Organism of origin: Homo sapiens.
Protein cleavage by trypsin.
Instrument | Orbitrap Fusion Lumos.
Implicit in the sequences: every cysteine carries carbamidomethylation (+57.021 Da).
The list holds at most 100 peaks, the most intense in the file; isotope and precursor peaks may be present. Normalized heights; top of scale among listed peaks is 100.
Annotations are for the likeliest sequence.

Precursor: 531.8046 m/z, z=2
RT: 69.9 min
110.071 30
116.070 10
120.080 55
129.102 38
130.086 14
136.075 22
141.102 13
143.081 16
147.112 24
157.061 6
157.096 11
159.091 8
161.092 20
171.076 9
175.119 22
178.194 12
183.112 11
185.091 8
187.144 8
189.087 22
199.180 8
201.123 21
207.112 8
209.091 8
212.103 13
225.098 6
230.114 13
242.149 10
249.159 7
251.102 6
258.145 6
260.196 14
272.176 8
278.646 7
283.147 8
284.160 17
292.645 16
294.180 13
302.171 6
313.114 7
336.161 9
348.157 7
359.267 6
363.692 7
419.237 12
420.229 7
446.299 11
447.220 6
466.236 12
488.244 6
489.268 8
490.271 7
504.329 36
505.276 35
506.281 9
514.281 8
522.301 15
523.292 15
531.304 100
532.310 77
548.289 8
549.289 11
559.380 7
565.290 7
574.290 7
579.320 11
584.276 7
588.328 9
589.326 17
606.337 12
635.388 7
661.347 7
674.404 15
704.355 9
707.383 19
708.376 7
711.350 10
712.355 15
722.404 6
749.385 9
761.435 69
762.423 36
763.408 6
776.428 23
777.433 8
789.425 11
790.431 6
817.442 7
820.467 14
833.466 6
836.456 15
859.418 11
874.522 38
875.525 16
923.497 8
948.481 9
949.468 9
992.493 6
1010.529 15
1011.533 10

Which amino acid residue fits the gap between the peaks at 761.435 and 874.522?
The difference is 113.087, which corresponds to leucine or isoleucine (L/I), residue mass 113.084.

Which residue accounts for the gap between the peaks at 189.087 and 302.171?
Taking the difference yields 113.084, in agreement with leucine or isoleucine (L/I), residue mass 113.084.

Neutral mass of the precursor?
1061.595 Da; that is (m/z − 1.00728) times 2.

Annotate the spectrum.
y1 +K = 147.112 | y2 +L = 260.196 | y3 +V = 359.267 | y4 +S = 446.299 | y5 +I = 559.380 | y6 +D = 674.404 | y7 +S = 761.435 | y8 +L = 874.522 | b2 +ST = 189.087 | b3 +L = 302.171 | y1-H2O = 129.102 | y1-NH3 = 130.086 | b2-H2O = 171.076 | b3-H2O = 284.160 | a2 = 161.092 | parent-NH3²⁺ = 523.292 | y8 iso1 = 875.525

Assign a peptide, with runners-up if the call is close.
* STLSDISVLK (99%)

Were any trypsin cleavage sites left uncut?
It has none.

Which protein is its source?
Protein EFR3 homolog B (EFR3B, Q9Y2G0), residues 495 to 504.